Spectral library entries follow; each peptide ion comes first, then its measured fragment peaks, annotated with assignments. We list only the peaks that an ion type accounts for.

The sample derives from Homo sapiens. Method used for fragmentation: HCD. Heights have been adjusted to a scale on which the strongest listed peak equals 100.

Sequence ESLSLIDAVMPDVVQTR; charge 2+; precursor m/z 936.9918
* 175.119[24] "y1"
* 217.082[23] "b2"
* 286.140[17] "int. DAV"
* 300.156[10] "int. IDA"
* 312.156[33] "b3-H2O"
* 342.204[11] "int. LID"
* 399.188[52] "b4-H2O"
* 404.227[20] "y3"
* 411.224[17] "int. PDVV"
* 417.198[12] "b4"
* 512.273[26] "b5-H2O"
* 602.361[49] "y5"
* 814.441[89] "y7"
* 945.482[83] "y8"
* 1044.554[60] "y9"
* 1115.580[54] "y10"
* 1230.614[100] "y11"
* 1343.700[52] "y12"
Probability correct: 99%